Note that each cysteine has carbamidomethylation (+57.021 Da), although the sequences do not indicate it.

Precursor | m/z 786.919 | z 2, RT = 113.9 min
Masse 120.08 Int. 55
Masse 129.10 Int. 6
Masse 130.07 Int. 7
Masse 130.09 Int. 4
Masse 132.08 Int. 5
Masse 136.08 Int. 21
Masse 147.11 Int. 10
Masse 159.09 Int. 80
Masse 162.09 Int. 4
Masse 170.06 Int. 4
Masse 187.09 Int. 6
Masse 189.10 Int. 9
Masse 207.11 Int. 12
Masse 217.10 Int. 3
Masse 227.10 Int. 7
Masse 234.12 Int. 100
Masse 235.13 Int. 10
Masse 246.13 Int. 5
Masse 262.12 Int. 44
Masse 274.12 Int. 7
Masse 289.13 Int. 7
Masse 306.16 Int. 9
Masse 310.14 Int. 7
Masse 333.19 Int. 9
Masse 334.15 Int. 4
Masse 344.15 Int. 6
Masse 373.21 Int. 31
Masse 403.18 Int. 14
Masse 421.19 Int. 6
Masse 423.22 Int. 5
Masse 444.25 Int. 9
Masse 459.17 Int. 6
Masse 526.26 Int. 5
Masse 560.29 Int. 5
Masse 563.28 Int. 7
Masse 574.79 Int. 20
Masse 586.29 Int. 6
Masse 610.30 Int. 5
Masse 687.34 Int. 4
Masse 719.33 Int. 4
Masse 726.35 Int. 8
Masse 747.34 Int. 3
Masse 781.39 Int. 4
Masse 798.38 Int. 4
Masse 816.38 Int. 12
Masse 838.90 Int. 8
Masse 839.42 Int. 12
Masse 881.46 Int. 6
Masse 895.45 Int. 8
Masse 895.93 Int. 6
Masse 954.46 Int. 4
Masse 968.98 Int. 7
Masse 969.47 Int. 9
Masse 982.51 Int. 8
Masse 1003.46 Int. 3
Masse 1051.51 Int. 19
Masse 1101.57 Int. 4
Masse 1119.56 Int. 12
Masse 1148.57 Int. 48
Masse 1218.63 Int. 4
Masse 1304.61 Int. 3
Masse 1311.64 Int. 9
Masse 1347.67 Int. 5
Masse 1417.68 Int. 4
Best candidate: KPEAPPPKEPEPEK
Confidence: 0.90
Monoisotopic mass: 1571.8195 Da
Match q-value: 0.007
Source protein: Titin (TTN, Q8WZ42)
Residues: 11784-11797
Marked peaks: 129.10: y1-18; 130.09: y1-17; 147.11: y1; 373.21: y3; 839.42: y7-17; 1218.63: y11; 1347.67: y12

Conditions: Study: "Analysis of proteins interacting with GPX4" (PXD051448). The biological material was derived from Homo sapiens. Sample details: strain: HEK293T; material: cell lysate; genotype: empty vector; extract: anti-Flag immunoprecipitation. Protease used: trypsin. Mass spectrometer: LTQ Orbitrap. Fragmentation method: HCD.